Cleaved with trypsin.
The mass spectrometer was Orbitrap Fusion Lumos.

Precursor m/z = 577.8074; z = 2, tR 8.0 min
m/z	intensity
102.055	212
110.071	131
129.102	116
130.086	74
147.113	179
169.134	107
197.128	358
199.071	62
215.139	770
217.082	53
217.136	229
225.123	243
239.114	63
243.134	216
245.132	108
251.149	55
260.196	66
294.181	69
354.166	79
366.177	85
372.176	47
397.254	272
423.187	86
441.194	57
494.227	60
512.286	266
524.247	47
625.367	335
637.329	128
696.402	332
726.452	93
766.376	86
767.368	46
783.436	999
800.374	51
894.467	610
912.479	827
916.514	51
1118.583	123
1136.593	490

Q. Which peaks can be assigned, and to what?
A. a1 = 102.055, H immonium = 110.071, y1-18 = 129.102, y1-17 = 130.086, y1 = 147.113, int(ES-18) = 199.071, a2 = 215.139, int(ES) = 217.082, b2-18 = 225.123, b2 = 243.134, int(HL) = 251.149, y2 = 260.196, b3-18 = 354.166, int(LDH) = 366.177, b3 = 372.176, y3 = 397.254, b4-18 = 441.194, y4 = 512.286, y5 = 625.367, y6 = 696.402, y7 = 783.436, y8-18 = 894.467, y8 = 912.479

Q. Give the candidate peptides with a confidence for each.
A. ELESALDHLK
Match confidence: secure